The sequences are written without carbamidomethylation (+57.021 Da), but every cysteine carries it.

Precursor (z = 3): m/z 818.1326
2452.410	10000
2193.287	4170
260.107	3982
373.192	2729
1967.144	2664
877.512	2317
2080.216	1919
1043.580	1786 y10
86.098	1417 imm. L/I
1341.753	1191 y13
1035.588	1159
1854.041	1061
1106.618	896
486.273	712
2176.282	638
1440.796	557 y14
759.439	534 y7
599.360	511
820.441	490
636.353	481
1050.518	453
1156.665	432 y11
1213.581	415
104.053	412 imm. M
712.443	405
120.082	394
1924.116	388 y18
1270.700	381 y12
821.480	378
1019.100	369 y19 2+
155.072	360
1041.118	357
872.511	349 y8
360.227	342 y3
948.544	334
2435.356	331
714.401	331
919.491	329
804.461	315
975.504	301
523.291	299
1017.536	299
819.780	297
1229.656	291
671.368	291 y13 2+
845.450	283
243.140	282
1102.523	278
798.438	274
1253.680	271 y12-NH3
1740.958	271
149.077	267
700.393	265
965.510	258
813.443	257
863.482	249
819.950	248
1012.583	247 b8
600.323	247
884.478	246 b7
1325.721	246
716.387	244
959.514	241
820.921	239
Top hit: (ac)-MELILLEKVANLGNLGDKVNVK
ID confidence: 99%
Other possibilities: n/a
Mods: acetylation on the N-terminus
Molecular formula: C109H190N28O33S
Calculated mass: 2451.3771 Da
Precursor mass error: -0.5 ppm
Cleavages seen: 11 of 21
Protein match: Large ribosomal subunit protein bL9 (rplI, A0A5E6PEP8)
Measured neutral mass: 2451.376 Da
Residues whose order the peaks leave open: M1-L3, L5-E7, G13-N14, G16-V19, N20-K22

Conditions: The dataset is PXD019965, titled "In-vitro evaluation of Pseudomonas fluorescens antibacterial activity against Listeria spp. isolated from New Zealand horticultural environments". The origin of the sample is Pseudomonas fluorescens. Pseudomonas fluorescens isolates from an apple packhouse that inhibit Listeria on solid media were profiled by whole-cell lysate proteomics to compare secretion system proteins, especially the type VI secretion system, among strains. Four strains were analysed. Recorded for this sample: material: cells; medium: BHI broth; time: 24 h growth; extract: whole-cell lysate, tryptic digest. Peptides were produced with trypsin as the protease. Tandem mass spectra were obtained on TripleTOF 6600.